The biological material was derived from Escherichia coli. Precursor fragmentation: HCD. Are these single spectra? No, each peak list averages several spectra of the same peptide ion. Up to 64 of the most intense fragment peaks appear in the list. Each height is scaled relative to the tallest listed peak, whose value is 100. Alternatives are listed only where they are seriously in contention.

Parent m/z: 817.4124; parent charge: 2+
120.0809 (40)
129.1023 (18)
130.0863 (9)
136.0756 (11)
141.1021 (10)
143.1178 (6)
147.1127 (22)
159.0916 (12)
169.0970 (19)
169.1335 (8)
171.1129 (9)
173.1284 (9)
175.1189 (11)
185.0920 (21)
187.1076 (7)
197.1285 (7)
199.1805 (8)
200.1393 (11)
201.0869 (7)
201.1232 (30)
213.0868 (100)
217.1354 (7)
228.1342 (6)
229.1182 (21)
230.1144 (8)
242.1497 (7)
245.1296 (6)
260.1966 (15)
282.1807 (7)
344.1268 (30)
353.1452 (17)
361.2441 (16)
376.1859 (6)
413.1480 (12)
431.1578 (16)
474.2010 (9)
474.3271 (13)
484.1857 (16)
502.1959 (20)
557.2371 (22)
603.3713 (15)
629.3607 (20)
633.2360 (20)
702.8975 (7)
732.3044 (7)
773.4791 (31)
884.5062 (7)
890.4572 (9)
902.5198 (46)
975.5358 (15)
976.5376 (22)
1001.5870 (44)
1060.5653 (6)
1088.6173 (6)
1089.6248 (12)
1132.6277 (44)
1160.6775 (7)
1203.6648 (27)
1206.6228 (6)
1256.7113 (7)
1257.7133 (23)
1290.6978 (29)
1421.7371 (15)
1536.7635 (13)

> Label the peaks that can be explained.
ion	m/z
y1-H2O	129.1023
y1-NH3	130.0863
int(GI-CO)	143.1178
y1	147.1127
int(GI)	171.1129
a2	185.0920
int(VE-CO)	201.1232
b2	213.0868
int(VE)	229.1182
y2	260.1966
b3	344.1268
y3	361.2441
b4-H2O	413.1480
b4	431.1578
a5	474.2010
y4	474.3271
b5-H2O	484.1857
b5	502.1959
y5	603.3713
b6	633.2360
b7	732.3044
y7	773.4791
y8-H2O	884.5062
y8	902.5198
y9	1001.5870
y10	1132.6277
y11	1203.6648
y12	1290.6978
y13	1421.7371
y14	1536.7635

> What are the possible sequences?
  PDMSAMVEGIELTLK - very strong, 99%

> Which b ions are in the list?
b2, b3, b4, b5, b6 and b7.

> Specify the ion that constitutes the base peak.
The ion b2 accounts for m/z 213.0868: the first 2 residues (PD), charge 1+.

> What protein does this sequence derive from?
Protein GrpE (grpE, P09372), residues 114 to 128.

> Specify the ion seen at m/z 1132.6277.
The ion y10 gives the peak at m/z 1132.6277; it corresponds to the last 10 residues (MVEGIELTLK), charge 1+.